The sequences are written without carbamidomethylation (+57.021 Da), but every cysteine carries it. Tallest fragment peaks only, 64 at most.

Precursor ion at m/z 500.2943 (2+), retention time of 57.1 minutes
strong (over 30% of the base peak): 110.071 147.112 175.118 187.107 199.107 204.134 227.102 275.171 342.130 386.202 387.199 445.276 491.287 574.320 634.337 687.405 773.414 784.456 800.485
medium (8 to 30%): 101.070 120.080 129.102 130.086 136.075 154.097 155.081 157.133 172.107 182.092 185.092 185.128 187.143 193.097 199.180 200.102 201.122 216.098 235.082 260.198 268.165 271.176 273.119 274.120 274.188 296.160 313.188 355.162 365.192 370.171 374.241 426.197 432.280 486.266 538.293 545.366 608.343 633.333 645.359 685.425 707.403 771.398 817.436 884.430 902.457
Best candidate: QALLEAVAGK (99%)
Modified residues: none; Chemical formula: C44H78N12O14; Calculated mass: 998.5760 Da; Precursor error: -2.0 ppm; Intensity explained: 41%; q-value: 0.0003; Protein's organism: Homo sapiens; Observed mass: 998.574 Da; Stretches of unproven order: Q1-A2
Identified fragments:
101.070,a1
129.102,y1-H2O
130.086,y1-NH3
147.112,y1
172.107,a2
182.092,b2-H2O
187.107,y2-NH3
200.102,b2
204.134,y2
275.171,y3
296.160,b3-NH3
313.188,b3
374.241,y4
445.276,y5
491.287,precursor-H2O(2+)
538.293,b5-NH3
574.320,y6
608.343,b6-H2O
687.405,y7
707.403,b7-H2O
800.485,y8

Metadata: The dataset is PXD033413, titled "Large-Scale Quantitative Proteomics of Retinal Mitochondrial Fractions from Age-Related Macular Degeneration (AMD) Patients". The sample material stems from Homo sapiens. Recorded for this sample: material: retinal pigment epithelium, organelle-enriched fraction; clinical group: early AMD (Minnesota Grading System stage 2). Digestion enzyme: trypsin. Acquisition instrument: Orbitrap Fusion Lumos.